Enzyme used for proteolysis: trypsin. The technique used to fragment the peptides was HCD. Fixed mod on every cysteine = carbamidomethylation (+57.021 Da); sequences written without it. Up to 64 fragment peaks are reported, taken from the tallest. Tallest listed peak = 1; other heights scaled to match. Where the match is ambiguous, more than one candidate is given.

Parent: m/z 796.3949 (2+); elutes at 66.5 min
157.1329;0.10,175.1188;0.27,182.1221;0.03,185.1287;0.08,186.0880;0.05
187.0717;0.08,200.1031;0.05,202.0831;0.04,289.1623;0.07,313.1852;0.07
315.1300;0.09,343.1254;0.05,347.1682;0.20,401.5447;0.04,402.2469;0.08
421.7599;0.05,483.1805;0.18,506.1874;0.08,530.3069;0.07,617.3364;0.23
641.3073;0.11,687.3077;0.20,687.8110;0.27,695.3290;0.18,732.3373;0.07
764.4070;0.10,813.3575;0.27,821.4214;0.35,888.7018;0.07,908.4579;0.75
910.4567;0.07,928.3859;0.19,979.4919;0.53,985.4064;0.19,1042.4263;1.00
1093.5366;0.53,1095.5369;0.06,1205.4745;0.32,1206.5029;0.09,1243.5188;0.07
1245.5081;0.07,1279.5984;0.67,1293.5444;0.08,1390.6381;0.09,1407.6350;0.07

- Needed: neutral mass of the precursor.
  The m/z less the proton mass (1.00728), all multiplied by 2, is 1590.775 Da.

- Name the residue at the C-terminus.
  Arginine, i.e. R.

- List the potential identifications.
  - IAQGENASGFSQINR: very high, 99%

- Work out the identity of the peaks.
  175.1188 [y(1) +R], 289.1623 [y(2) +N], 402.2469 [y(3) +I], 530.3069 [y(4) +Q], 617.3364 [y(5) +S], 764.4070 [y(6) +F], 821.4214 [y(7) +G], 908.4579 [y(8) +S], 979.4919 [y(9) +A], 1093.5366 [y(10) +N], 1279.5984 [y(12) +GE], 185.1287 [b(2) +IA], 313.1852 [b(3) +Q], 1390.6381 [y(13)-17], 695.3290 [y(13)-18^2], 157.1329 [a(2)], 186.0880 [int(QG)], 187.0717 [int(GE)], 200.1031 [int(AQ)], 315.1300 [int(QGE)]

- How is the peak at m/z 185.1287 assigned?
  The peak at m/z 185.1287 is b(2): the first 2 residues (IA), charge 1+.

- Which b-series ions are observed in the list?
  b2 and b3.

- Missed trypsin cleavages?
  No site was missed.